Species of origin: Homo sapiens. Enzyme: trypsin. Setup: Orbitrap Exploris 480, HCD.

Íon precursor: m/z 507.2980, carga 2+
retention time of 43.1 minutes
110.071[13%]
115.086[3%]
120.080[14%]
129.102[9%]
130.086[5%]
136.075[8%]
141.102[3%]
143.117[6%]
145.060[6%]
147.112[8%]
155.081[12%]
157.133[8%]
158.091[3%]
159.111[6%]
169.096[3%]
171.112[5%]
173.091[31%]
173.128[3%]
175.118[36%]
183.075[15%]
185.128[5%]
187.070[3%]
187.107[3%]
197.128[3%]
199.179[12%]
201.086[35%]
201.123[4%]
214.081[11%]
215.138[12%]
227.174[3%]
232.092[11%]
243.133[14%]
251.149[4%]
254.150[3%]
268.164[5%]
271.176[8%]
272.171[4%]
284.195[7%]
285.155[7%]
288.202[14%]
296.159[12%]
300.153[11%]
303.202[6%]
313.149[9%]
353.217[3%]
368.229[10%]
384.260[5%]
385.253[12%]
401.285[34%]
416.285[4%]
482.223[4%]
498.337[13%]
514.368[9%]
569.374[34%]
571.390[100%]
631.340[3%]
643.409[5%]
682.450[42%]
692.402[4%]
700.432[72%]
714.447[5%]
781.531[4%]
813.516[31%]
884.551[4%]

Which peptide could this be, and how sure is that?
{"EALEGILIR": "99%"}

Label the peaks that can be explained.
175.118 y1+ +R, 288.202 y2+ +I, 401.285 y3+ +L, 514.368 y4+ +I, 571.390 y5+ +G, 700.432 y6+ +E, 813.516 y7+ +L, 884.551 y8+ +A, 201.086 b2+ +EA, 158.091 y1-NH3+, 271.176 y2-NH3+, 384.260 y3-NH3+, 183.075 b2-H2O+, 296.159 b3-H2O+, 482.223 b5-H2O+, 173.091 a2+, 143.117 internal GI-CO, 157.133 internal AL-CO, 171.112 internal GI, 185.128 internal AL, 187.070 internal EG, 215.138 internal LE-CO, 243.133 internal LE, 284.195 internal GIL, 300.153 internal LEG
Probably co-isolated: LLIHQSLAGGIIGVK, charge 3, m/z 506.98; its peaks: 147.112 y1+, 227.174 b2+, 303.202 y3+, 416.285 y4+, 643.409 y7+, 692.402 b6+, 714.447 y8+